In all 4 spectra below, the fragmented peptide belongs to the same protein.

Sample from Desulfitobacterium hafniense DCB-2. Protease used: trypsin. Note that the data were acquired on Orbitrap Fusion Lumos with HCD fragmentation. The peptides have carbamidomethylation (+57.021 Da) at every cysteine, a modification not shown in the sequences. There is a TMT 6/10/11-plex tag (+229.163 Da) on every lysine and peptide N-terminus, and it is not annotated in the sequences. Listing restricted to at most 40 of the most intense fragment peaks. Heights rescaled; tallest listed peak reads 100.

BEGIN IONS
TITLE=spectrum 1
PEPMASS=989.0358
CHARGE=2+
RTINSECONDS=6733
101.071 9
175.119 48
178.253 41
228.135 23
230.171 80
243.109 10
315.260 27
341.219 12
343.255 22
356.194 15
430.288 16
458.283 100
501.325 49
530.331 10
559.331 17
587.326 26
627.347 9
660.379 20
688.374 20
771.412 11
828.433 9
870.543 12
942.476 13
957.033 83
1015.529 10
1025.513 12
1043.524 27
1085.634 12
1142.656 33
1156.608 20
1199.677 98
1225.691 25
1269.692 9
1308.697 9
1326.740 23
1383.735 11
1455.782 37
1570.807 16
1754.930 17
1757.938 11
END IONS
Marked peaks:
m/z 175.119: y1
m/z 530.331: y4
m/z 870.543: y7
m/z 1085.634: y10
m/z 1142.656: y11
m/z 343.255: b1
m/z 458.283: b2
m/z 587.326: b3
m/z 688.374: b4
m/z 627.347: y5-NH3
m/z 1225.691: y12-CH4SO
m/z 1326.740: y13-CH4SO
m/z 1455.782: y14-CH4SO
m/z 1570.807: y15-CH4SO
m/z 771.412: b5-CH4SO
m/z 828.433: b6-CH4SO
m/z 942.476: b8-CH4SO
m/z 1043.524: b9-CH4SO
m/z 1156.608: b10-CH4SO
m/z 1269.692: b11-CH4SO
m/z 1383.735: b12-CH4SO
m/z 315.260: a1
m/z 430.288: a2
m/z 559.331: a3
m/z 660.379: a4
m/z 957.033: precursor-CH4SO 2+
m/z 341.219: internal ILN
m/z 230.171: whole tag
First choice: LDETM(ox)GGGTILNLLER
Confidence: 0.99

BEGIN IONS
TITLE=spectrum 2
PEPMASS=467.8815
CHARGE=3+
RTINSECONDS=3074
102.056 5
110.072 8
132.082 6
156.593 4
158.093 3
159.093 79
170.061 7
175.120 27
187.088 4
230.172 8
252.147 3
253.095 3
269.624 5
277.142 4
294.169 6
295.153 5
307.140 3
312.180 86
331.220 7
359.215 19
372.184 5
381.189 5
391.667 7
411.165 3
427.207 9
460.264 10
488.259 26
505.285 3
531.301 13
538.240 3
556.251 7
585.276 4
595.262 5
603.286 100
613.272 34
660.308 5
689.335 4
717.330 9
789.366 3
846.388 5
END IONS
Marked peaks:
m/z 175.120: y1
m/z 312.180: y2
m/z 156.593: y2 2+
m/z 427.207: y3
m/z 556.251: y4
m/z 613.272: y5
m/z 307.140: y5 2+
m/z 359.215: b1
m/z 488.259: b2
m/z 603.286: b3
m/z 789.366: b4
m/z 846.388: b5
m/z 158.093: y1-NH3
m/z 294.169: y2-H2O
m/z 295.153: y2-NH3
m/z 538.240: y4-H2O
m/z 269.624: y4-H2O 2+
m/z 595.262: y5-H2O
m/z 391.667: y6-NH3 2+
m/z 585.276: b3-H2O
m/z 331.220: a1
m/z 460.264: a2
m/z 253.095: internal DH
m/z 102.056: immonium E
m/z 110.072: immonium H
m/z 159.093: immonium W
m/z 230.172: whole tag
First choice: EEDWGEDHR
Confidence: 0.99

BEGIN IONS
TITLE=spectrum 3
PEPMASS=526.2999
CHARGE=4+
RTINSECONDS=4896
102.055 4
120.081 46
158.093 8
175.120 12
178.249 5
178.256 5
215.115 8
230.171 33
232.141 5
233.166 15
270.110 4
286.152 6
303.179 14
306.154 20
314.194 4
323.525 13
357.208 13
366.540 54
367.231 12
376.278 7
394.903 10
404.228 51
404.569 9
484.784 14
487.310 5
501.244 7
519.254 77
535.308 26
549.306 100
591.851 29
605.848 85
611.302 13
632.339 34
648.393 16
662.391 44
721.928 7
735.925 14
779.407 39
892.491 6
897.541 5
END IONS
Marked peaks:
m/z 175.120: y1
m/z 232.141: y2
m/z 303.179: y3
m/z 404.228: y4
m/z 519.254: y5
m/z 632.339: y6
m/z 779.407: y7
m/z 892.491: y8
m/z 367.231: b1
m/z 611.302: b3
m/z 306.154: b3 2+
m/z 484.784: b4 2+
m/z 323.525: b4 3+
m/z 549.306: b5 2+
m/z 366.540: b5 3+
m/z 605.848: b6 2+
m/z 662.391: b7 2+
m/z 735.925: b8 2+
m/z 158.093: y1-NH3
m/z 215.115: y2-NH3
m/z 286.152: y3-NH3
m/z 501.244: y5-H2O
m/z 487.310: internal KE
m/z 102.055: immonium E
m/z 120.081: immonium F
m/z 230.171: whole tag
First choice: HEDKELIFIDTAGR
Confidence: 0.99

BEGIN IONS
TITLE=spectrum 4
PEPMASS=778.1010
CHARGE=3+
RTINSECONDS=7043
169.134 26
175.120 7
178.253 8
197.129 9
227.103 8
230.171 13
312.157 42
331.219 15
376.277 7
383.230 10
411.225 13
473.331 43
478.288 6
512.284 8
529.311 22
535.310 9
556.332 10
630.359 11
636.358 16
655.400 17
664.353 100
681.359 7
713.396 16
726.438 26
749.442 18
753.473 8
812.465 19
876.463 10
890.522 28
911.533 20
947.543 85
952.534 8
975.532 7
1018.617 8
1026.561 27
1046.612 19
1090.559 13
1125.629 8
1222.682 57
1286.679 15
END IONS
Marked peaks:
m/z 175.120: y1
m/z 529.311: y5
m/z 630.359: y6
m/z 876.463: y8
m/z 975.532: y9
m/z 1090.559: y10
m/z 1286.679: y12
m/z 331.219: b1
m/z 478.288: b2
m/z 535.310: b3
m/z 664.353: b4
m/z 890.522: b6
m/z 947.543: b7
m/z 1046.612: b8
m/z 512.284: y5-NH3
m/z 713.396: y7-CH4SO
m/z 812.465: y8-CH4SO
m/z 911.533: y9-CH4SO
m/z 1026.561: y10-CH4SO
m/z 1125.629: y11-CH4SO
m/z 1222.682: y12-CH4SO
m/z 636.358: a4
m/z 1018.617: a8
m/z 169.134: internal VP-CO
m/z 197.129: internal VP
m/z 312.157: internal PVD
m/z 411.225: internal VPVD
m/z 230.171: whole tag
First choice: TFGEIIGVPVDVVM(ox)TPSGLR
Confidence: 0.99
Looks chimeric with: TPGAVAPEVNGLPPASITNPSLVIIPK [z=4] - y1 376.277, y2 473.331, b4 556.332, b5 655.400, b6 726.438, b8 952.534

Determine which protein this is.
Flagellar biosynthesis protein FlhF (Dhaf_4133, B8FTQ0).

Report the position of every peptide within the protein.
EEDWGEDHR (182-190), TFGEIIGVPVDVVMTPSGLR (266-285), HEDKELIFIDTAGR (291-304), LDETMGGGTILNLLER (359-374).

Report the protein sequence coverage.
The sequence coverage is 59 of 412 residues, equal to 14%.